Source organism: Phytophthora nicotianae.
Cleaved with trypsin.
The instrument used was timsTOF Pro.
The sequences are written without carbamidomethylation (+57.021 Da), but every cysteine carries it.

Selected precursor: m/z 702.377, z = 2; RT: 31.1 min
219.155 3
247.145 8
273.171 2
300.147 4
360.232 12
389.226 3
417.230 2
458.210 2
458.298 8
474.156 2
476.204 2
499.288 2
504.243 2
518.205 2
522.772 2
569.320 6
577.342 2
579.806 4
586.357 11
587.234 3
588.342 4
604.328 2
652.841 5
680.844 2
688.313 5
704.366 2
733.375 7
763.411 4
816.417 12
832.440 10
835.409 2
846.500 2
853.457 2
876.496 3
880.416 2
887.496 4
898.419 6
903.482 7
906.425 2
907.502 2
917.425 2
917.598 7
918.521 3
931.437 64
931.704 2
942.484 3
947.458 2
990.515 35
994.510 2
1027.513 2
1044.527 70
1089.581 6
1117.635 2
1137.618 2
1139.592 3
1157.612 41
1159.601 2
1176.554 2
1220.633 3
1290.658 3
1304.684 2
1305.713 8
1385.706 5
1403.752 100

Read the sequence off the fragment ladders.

A precursor at m/z 702.377 with charge 2+ means a neutral mass of 1402.739 Da.

For the y series, read from the C-terminus and start from water plus a proton (19.018):
y ion 458.298: +439.280 = an unread stretch
y ion 586.357: +128.059 = Q
y ion 816.417: +230.060 = a gap consistent with D + D
y ion 931.437: +115.020 = D
y ion 1044.527: +113.090 = L/I
y ion 1157.612: +113.085 = L/I
y ion 1304.684: +147.072 = F
Final y -> MH+: 99.06 = V

b series, N-terminal end first, starting from the mass of a proton (1.007):
b2 247.145: +246.138 = maybe F + V; order not shown
b3 360.232: +113.087 = L/I
b5 588.342: +228.110 = maybe D + L/I, or E + V, or M + P; order not shown

Together the steps give VFLLD[gap 230.060]Q[gap 439.280], with each open stretch written as its mass. Any L could be I.

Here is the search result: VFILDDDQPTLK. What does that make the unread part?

- DD: calculated 230.054, observed 230.060
- PTLK: calculated 439.279, observed 439.280
The peptide's calculated mass is 1402.734 Da.

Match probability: 0.99
Annotated peaks: y4 = 458.298; y5 = 586.357; y7 = 816.417; y8 = 931.437; y9 = 1044.527; y9^2 = 522.772; y10 = 1157.612; y11 = 1304.684; y11^2 = 652.841; b2 = 247.145; b3 = 360.232; b5 = 588.342; y5-17 = 569.320; y9-17 = 1027.513; y10-18 = 1139.592; prec = 1403.752